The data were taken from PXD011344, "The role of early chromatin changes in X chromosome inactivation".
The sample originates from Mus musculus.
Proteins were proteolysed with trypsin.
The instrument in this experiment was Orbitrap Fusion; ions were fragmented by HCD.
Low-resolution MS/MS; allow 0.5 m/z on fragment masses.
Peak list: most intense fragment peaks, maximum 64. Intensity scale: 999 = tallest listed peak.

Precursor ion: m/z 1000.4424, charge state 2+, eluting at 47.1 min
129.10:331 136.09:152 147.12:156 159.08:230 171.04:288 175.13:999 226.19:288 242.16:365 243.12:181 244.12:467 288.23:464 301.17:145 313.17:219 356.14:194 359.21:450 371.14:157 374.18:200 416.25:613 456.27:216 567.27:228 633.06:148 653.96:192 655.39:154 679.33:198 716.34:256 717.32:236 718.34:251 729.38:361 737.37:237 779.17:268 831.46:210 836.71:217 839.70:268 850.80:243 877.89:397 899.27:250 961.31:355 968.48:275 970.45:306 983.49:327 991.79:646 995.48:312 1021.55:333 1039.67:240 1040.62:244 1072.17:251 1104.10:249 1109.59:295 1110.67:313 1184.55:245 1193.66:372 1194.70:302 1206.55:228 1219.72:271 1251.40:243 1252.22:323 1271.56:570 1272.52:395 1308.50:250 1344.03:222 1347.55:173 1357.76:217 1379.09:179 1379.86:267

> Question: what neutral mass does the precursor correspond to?
1998.870 Da; that is (m/z − 1.00728) times 2.

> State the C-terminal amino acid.
K, lysine.

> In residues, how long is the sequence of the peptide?
It has 18 residues.

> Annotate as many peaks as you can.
{"y1 +K": 147.12, "y2 +P": 244.12, "y3 +D": 359.21, "y4 +P": 456.27, "y9": 1021.55, "y10 +Y": 1184.55, "y11 +S": 1271.56, "y15^2+": 850.80, "b2 +GL": 171.04, "b7": 729.38, "y1-H2O": 129.10, "y2-H2O": 226.19, "y5-H2O": 567.27, "precursor-H2O^2+": 991.79, "immonium Y": 136.09, "y11 isotope": 1272.52}

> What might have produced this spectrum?
GLEDSNISYGSYEEPDPK [very strong, 99%]

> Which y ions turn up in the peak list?
y1, y2, y3, y4, y9, y10, y11 and y15.

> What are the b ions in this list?
b2 and b7.

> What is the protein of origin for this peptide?
Transcription initiation factor TFIID subunit 1 (Taf1, Q80UV9), residues 1813 to 1830.